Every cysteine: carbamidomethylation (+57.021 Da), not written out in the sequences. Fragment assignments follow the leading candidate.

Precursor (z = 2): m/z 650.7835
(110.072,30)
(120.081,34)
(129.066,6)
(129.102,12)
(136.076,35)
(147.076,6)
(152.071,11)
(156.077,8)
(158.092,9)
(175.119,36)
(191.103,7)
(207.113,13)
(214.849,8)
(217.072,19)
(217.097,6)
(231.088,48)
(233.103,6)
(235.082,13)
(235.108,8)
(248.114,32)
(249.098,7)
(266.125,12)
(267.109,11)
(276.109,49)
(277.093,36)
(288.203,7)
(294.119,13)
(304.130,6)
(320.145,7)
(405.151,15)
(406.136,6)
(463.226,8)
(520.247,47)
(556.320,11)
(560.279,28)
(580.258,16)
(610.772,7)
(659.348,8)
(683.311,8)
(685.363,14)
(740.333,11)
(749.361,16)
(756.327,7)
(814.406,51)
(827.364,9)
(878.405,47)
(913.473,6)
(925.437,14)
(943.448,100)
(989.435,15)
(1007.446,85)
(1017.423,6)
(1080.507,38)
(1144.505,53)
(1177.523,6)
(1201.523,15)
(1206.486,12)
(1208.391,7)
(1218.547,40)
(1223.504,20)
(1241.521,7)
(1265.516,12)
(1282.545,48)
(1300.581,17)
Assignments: y1 +R (175.12); y2 +L (288.20); y6 (749.36); y7 +E (878.41); y8 +E (1007.45); y9 +H (1144.51); b2 +(ac)-NH (294.12); y1-NH3 (158.09); y5-CH4SO (556.32); y6-CH4SO (685.36); y7-CH4SO (814.41); y8-CH4SO (943.45); y8-H2O (989.44); y9-CH4SO (1080.51); b2-H2O (276.11); b2-NH3 (277.09); b3-H2O (405.15); b3-NH3 (406.14); a1 (129.07); a2 (266.13); imm H (110.07)
Best hit: (ac)-NHEEEM(ox)NALR, 85%
PTMs: acetylation on the N-terminus and oxidation on M6
Chemical formula: C51H81N17O21S
Precursor error: +0.8 ppm
Bonds covered: 6 of 9
Measured neutral mass: 1299.552 Da

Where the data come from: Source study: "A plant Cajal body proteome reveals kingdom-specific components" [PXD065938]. Organism of origin: Nicotiana benthamiana. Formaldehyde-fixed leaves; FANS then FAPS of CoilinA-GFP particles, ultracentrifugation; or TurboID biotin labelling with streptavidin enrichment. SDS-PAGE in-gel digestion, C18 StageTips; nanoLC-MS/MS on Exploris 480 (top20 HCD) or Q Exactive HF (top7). Sample conditions: material: leaf; extract: streptavidin-enriched biotinylated proteins; treatment: biotin labelling; method: Q Exactive HF, top7; pooled peak list. The proteins had been digested by trypsin. These are deconvoluted peaks, so an ion of higher charge, the precursor included, can appear at its 1+ m/z.